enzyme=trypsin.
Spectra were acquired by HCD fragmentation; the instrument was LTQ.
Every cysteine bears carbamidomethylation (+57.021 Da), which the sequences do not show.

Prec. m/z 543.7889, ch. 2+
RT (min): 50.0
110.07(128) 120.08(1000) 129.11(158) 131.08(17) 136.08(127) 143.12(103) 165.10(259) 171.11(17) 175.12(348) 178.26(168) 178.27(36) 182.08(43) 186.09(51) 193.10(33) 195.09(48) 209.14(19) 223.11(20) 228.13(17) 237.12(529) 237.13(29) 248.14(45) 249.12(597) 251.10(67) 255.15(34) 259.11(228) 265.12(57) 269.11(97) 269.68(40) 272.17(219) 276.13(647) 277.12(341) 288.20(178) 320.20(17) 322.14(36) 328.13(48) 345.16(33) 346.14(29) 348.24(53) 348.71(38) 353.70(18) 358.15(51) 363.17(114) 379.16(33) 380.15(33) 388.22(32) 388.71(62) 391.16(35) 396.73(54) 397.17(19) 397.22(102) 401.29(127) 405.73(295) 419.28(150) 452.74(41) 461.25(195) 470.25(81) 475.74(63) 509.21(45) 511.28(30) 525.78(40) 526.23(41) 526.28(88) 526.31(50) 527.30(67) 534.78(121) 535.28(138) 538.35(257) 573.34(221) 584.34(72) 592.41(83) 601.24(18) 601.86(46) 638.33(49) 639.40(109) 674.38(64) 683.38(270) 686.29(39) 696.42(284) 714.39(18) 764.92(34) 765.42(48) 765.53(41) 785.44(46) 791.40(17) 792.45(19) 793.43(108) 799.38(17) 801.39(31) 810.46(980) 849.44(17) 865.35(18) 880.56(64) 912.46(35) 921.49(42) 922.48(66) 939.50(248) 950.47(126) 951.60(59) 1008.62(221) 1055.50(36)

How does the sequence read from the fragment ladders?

The neutral mass calculated from the precursor m/z 543.7889 and charge 2+ is 1085.563 Da.

Start at 19.018 (water plus a proton) and follow the y series from the C-terminus:
y1 175.12: +156.10 = R
y2 288.20: +113.08 = L/I
y3 401.29: +113.09 = L/I
y4 538.35: +137.06 = H
y5 639.40: +101.05 = T
y6 696.42: +57.02 = G
y7 810.46: +114.04 = N
y8 939.50: +129.04 = E
How far from the last y ion to MH+? 147.07 = F

b ions read from the N-terminal end; the starting point is a proton (1.007):
b2 277.12: +276.11 = a gap, perhaps E + F
b3 391.16: +114.04 = N
b(n) 686.29: +295.13 = an open gap
b(n) 799.38: +113.09 = L/I
b(n) 912.46: +113.08 = L/I
Subtract the last b ion from the whole peptide (MH+, less water): 156.10 = R

The match is FENGTHILR (calculated mass 1085.562 Da). The mass differences alone cannot distinguish L from I.

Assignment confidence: 0.99
Interpreted peaks:
110.07 → Imm-H
120.08 → Imm-F
175.12 → y1+
249.12 → a2+
259.11 → b2-H2O+
269.68 → y4++
277.12 → b2+
288.20 → y2+
320.20 → y5++
348.71 → y6++
363.17 → a3+
391.16 → b3+
396.73 → y7-H2O++
397.22 → y7-NH3++
401.29 → y3+
405.73 → y7++
461.25 → y8-H2O++
470.25 → y8++
534.78 → p-H2O++
535.28 → p-NH3++
538.35 → y4+
639.40 → y5+
686.29 → b6+
696.42 → y6+
792.45 → y7-H2O+
793.43 → y7-NH3+
799.38 → b7+
810.46 → y7+
912.46 → b8+
921.49 → y8-H2O+
922.48 → y8-NH3+
939.50 → y8+